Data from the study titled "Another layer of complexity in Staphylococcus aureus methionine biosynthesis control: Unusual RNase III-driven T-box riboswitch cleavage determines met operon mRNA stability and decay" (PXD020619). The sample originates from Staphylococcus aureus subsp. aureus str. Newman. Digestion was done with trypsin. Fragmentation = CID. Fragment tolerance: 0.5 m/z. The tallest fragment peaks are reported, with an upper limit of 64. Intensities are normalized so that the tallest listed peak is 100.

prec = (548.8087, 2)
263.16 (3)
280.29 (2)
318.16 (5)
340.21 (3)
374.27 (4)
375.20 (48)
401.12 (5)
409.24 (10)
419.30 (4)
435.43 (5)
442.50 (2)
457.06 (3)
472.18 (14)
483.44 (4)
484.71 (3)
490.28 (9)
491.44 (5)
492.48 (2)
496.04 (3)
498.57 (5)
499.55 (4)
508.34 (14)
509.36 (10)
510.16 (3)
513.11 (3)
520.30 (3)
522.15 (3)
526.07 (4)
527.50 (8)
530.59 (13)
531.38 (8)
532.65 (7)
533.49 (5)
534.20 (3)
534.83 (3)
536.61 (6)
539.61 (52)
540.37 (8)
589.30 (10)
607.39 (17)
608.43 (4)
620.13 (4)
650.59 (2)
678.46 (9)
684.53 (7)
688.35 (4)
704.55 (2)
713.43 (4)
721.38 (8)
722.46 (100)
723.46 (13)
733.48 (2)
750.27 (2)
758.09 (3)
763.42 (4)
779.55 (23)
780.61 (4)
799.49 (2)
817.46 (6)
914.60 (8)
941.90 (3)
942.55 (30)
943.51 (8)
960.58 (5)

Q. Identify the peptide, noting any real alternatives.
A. IR(+10.01)EVVDGYK(+8.01)
Confidence: confident, 99%

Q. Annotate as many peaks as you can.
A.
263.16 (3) [b2-NH3]
280.29 (2) [b2]
318.16 (5) [y2]
340.21 (3) [n/a]
374.27 (4) [n/a]
375.20 (48) [y3]
401.12 (5) [n/a]
409.24 (10) [b3]
419.30 (4) [n/a]
435.43 (5) [n/a]
442.50 (2) [n/a]
457.06 (3) [n/a]
472.18 (14) [y4-H2O or b8(2+)]
483.44 (4) [n/a]
484.71 (3) [n/a]
490.28 (9) [y4]
491.44 (5) [n/a]
492.48 (2) [n/a]
496.04 (3) [n/a]
498.57 (5) [n/a]
499.55 (4) [n/a]
508.34 (14) [b4]
509.36 (10) [n/a]
510.16 (3) [n/a]
513.11 (3) [n/a]
520.30 (3) [n/a]
522.15 (3) [n/a]
526.07 (4) [n/a]
527.50 (8) [n/a]
530.59 (13) [n/a]
531.38 (8) [n/a]
532.65 (7) [n/a]
533.49 (5) [n/a]
534.20 (3) [n/a]
534.83 (3) [n/a]
536.61 (6) [n/a]
539.61 (52) [precursor-H2O(2+)]
540.37 (8) [n/a]
589.30 (10) [y5]
607.39 (17) [b5]
608.43 (4) [b5 13C]
620.13 (4) [n/a]
650.59 (2) [n/a]
678.46 (9) [n/a]
684.53 (7) [n/a]
688.35 (4) [y6]
704.55 (2) [n/a]
713.43 (4) [n/a]
721.38 (8) [n/a]
722.46 (100) [b6]
723.46 (13) [b6 13C]
733.48 (2) [n/a]
750.27 (2) [n/a]
758.09 (3) [n/a]
763.42 (4) [n/a]
779.55 (23) [b7]
780.61 (4) [b7 13C]
799.49 (2) [y7-H2O]
817.46 (6) [y7]
914.60 (8) [n/a]
941.90 (3) [n/a]
942.55 (30) [b8]
943.51 (8) [b8 13C]
960.58 (5) [n/a]

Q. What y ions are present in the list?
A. y2, y3, y4, y5, y6 and y7.